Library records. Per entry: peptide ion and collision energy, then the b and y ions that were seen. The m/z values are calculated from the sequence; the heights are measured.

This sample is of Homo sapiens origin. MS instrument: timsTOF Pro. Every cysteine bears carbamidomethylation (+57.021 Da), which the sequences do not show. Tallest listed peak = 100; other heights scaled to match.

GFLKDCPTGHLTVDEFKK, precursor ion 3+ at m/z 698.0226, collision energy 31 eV
```text
318.181=27.1% b3
422.276=44.7% y3
460.221=27.1% b8^2+
551.319=37.6% y4
557.261=74.1% b10^2+
558.806=45.9% y9^2+
561.303=54.1% b5
587.317=42.4% y10^2+
613.803=67.0% b11^2+
666.346=41.2% y5
721.334=29.4% b6
765.414=45.9% y6
766.382=80.0% y13^2+
823.896=100.0% y14^2+
835.896=10.6% b15^2+
866.462=23.5% y7
887.943=83.5% y15^2+
909.430=76.5% b16^2+
919.434=10.6% b8
944.485=75.3% y16^2+
973.477=51.8% b17^2+
976.456=37.6% b9
979.546=48.2% y8
1116.605=37.6% y9
1173.626=61.2% y10
1226.599=61.2% b11
1371.727=10.6% y12
```

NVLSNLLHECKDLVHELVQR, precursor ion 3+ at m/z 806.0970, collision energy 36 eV
```text
214.119=98.2% b2
327.203=44.2% b3
391.219=44.2% y6^2+
402.246=40.7% y3
414.235=36.3% b4
440.754=37.2% y7^2+
497.296=77.9% y8^2+
515.330=67.2% y4
554.809=54.0% y9^2+
618.857=69.0% y10^2+
641.362=30.1% b6
644.373=17.7% y5
712.354=58.4% b12^2+
763.393=8.0% y12^2+
768.896=22.1% b13^2+
781.432=16.8% y6
831.923=39.8% y13^2+
880.500=31.0% y7
886.959=46.0% b15^2+
888.465=89.4% y14^2+
891.505=31.0% b8
993.584=24.8% y8
1002.028=54.0% y16^2+
1020.547=41.6% b9
1045.544=63.7% y17^2+
1102.086=57.5% y18^2+
1108.611=34.5% y9
1121.586=100.0% b19^2+
1236.706=40.7% y10
1308.673=8.0% b11
1423.700=9.7% b12
1525.779=19.5% y12
1635.852=61.1% b14
```

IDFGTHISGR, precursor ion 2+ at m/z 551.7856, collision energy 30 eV
```text
319.172=91.1% y3
432.257=60.7% y4
433.208=44.7% b4
569.315=63.4% y5
670.363=59.8% y6
671.315=74.1% b6
727.385=76.8% y7
784.399=8.0% b7
874.453=90.2% y8
928.452=34.8% b9
989.480=100.0% y9
```

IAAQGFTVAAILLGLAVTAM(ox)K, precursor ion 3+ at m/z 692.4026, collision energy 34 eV
```text
466.233=23.3% y4
565.301=66.3% y5
636.339=29.1% y6
689.362=45.3% b7
749.423=51.2% y7
788.430=10.5% b8
806.444=100.0% y8
859.467=11.6% b9
919.528=41.9% y9
930.504=10.5% b10
1032.612=74.4% y10
1043.588=41.9% b11
1145.696=27.9% y11
1326.778=15.1% b14
```

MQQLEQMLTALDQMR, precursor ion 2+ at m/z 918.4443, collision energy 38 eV
```text
388.165=100.0% b3
434.218=69.7% y3
501.249=67.1% b4
549.245=73.7% y4
630.292=48.7% b5
662.329=64.5% y5
733.366=51.3% y6
758.350=96.0% b6
834.414=47.4% y7
889.391=63.1% b7
947.498=84.2% y8
1002.475=42.1% b8
1078.538=38.2% y9
1103.522=40.8% b9
1174.559=13.2% b10
1206.597=36.8% y10
1287.644=27.6% b11
1335.640=30.3% y11
1448.724=13.2% y12
1530.729=11.8% b13
1576.782=11.8% y13
```

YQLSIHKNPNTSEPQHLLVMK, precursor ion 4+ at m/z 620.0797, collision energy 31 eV
```text
278.153=100.0% y2
292.129=100.0% b2
405.213=57.3% b3
483.284=68.0% y8^2+
591.321=68.0% y10^2+
603.390=60.0% y5
605.329=32.0% b5
641.845=57.3% y11^2+
740.449=12.0% y6
742.388=45.3% b6
747.393=76.0% y13^2+
868.507=73.3% y7
965.560=66.7% y8
984.526=32.0% b8
1282.682=32.0% y11
1493.778=26.7% y13
```

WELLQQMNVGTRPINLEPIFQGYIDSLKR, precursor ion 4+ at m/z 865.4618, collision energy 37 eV
```text
252.169=24.7% y4^2+
303.214=22.4% y2
309.682=16.3% y5^2+
316.129=100.0% b2
366.224=57.3% y6^2+
416.298=25.1% y3
429.213=88.8% b3
447.756=28.8% y7^2+
476.267=38.3% y8^2+
503.330=27.5% y4
540.296=19.0% y9^2+
542.297=42.0% b4
613.830=71.5% y10^2+
618.357=55.3% y5
670.356=15.6% b5
670.372=30.5% y11^2+
718.898=82.4% y12^2+
728.872=7.1% b12^2+
731.441=32.9% y6
783.420=16.9% y13^2+
798.414=26.8% b6
839.962=32.9% y14^2+
890.962=28.8% b15^2+
894.504=43.7% y7
896.983=12.5% y15^2+
929.455=6.1% b7
947.504=19.3% b16^2+
951.526=83.1% y8
953.525=12.5% y16^2+
1002.052=21.7% y17^2+
1012.025=23.0% b17^2+
1043.498=6.8% b8
1060.552=11.5% b18^2+
1079.584=34.9% y9
1080.102=19.7% y18^2+
1117.094=13.9% b19^2+
1130.626=8.5% y19^2+
1142.566=13.2% b9
1159.137=10.2% y20^2+
1190.628=16.6% b20^2+
1199.588=14.2% b10
1208.671=6.8% y21^2+
1226.653=22.4% y10
1265.693=24.7% y22^2+
1283.168=16.9% b22^2+
1331.213=23.7% y23^2+
1339.737=15.3% y11
1364.699=19.3% b23^2+
1395.242=15.6% y24^2+
1436.790=34.6% y12
1456.737=14.2% b12
1515.813=4.1% y26^2+
1522.271=20.0% b26^2+
1565.832=3.7% y13
1636.877=3.1% y28^2+
1666.873=3.4% b14
```

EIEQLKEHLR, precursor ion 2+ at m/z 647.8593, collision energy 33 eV
```text
243.134=91.7% b2
425.262=50.0% y3
500.235=75.0% b4
554.305=38.3% y4
613.319=85.0% b5
682.399=100.0% y5
795.484=76.7% y6
923.542=66.7% y7
1120.600=30.0% b9
```

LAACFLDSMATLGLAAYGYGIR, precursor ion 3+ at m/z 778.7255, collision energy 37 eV
```text
288.203=100.0% y2
345.224=30.7% y3
416.196=10.2% b4
508.288=58.0% y4
563.265=11.4% b5
565.309=39.8% y5
676.349=72.7% b6
728.373=36.4% y6
799.410=58.0% y7
870.447=69.3% y8
983.531=38.6% y9
1009.448=23.9% b9
1040.552=53.4% y10
1080.485=26.1% b10
1153.636=33.0% y11
1181.533=22.7% b11
1351.638=78.4% b13
```

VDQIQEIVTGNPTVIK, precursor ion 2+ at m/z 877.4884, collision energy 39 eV
```text
343.161=38.9% b3
456.245=58.9% b4
557.366=48.9% y5
584.304=56.7% b5
713.346=42.2% b6
728.430=48.9% y7
829.478=11.1% y8
925.499=36.7% b8
928.546=26.7% y9
1041.630=100.0% y10
1170.673=51.1% y11
1197.611=30.0% b11
1494.780=21.1% b14
```

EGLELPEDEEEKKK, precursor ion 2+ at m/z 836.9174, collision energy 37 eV
```text
403.303=53.7% y3
429.198=32.8% b4
532.345=89.6% y4
542.282=88.0% b5
790.430=94.0% y6
883.404=14.9% b8
905.457=70.2% y7
1131.553=100.0% y9
1244.637=53.7% y10
1270.532=49.2% b11
1373.679=31.3% y11
1526.722=37.3% b13
```

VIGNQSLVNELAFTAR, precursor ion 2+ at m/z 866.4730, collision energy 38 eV
```text
246.156=66.5% y2
270.181=13.7% b3
347.204=41.8% y3
384.224=34.9% b4
494.272=73.3% y4
512.283=37.0% b5
565.309=93.2% y5
599.315=53.4% b6
678.393=51.4% y6
712.399=30.8% b7
807.436=21.2% y7
811.467=35.6% b8
921.479=81.5% y8
925.510=36.3% b9
1020.547=100.0% y9
1054.553=29.4% b10
1133.631=14.4% y10
1167.637=14.4% b11
1220.663=60.9% y11
1238.674=45.2% b12
1348.722=42.5% y12
1385.742=13.0% b13
1462.765=7.5% y13
1486.790=15.1% b14
1519.786=20.5% y14
1557.827=22.6% b15
1632.870=6.2% y15
```

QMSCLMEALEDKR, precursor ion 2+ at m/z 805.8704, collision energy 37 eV
```text
260.106=75.0% b2
303.214=98.4% y2
418.241=15.6% y3
507.169=67.2% b4
547.283=40.6% y4
620.253=48.4% b5
660.367=60.9% y5
731.405=70.3% y6
860.447=53.1% y7
991.488=89.1% y8
1104.572=87.5% y9
1193.500=34.4% b10
1264.602=29.7% y10
1351.634=100.0% y11
```